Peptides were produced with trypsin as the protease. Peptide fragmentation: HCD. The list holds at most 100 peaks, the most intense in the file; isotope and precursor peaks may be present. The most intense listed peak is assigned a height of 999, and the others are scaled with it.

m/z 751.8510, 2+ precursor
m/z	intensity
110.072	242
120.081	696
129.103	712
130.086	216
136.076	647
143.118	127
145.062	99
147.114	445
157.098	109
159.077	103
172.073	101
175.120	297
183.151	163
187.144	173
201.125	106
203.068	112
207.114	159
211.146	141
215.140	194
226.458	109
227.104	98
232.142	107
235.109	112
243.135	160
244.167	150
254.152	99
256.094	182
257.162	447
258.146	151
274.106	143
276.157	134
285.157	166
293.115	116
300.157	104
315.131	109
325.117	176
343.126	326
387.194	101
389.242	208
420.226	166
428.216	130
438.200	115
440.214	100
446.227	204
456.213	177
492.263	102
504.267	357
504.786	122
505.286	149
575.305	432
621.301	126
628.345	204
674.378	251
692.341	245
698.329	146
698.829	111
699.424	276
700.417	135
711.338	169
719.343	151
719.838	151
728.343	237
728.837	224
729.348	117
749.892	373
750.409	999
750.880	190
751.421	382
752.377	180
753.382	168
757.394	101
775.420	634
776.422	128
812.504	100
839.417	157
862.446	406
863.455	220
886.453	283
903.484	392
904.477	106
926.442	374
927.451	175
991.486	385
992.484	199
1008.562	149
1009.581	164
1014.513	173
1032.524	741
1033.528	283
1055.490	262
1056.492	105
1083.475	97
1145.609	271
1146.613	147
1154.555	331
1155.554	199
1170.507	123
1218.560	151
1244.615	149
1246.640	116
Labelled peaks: [(175.120, "y1 +R"), (232.142, "y2 +G"), (492.263, "y4 +LM[+15.9949]"), (621.301, "y5 +E"), (692.341, "y6 +A"), (839.417, "y7 +F"), (926.442, "y8 +S"), (1055.490, "y9 +E"), (1218.560, "y10 +Y"), (172.073, "b3 +GGG"), (285.157, "b4 +L"), (628.345, "y6-CH4SO"), (775.420, "y7-CH4SO"), (862.446, "y8-CH4SO"), (991.486, "y9-CH4SO"), (1154.555, "y10-CH4SO"), (257.162, "a4"), (120.081, "imm F"), (136.076, "imm Y"), (776.422, "y7-CH4SO isotope"), (863.455, "y8-CH4SO isotope"), (927.451, "y8 isotope"), (992.484, "y9-CH4SO isotope"), (1056.492, "y9 isotope"), (1155.554, "y10-CH4SO isotope")]
Top candidate: GGGLYESFAELM[+15.9949]GR (99%)
Modified residues: oxidation on M12 | Formula: C65H99N17O22S | Calculated monoisotopic mass: 1501.6871 Da | Explained intensity: 31% | Backbone bonds with an ion: 10 of 13 | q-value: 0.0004 | Observed mass: 1501.687 Da | Order taken from the database: L11-M12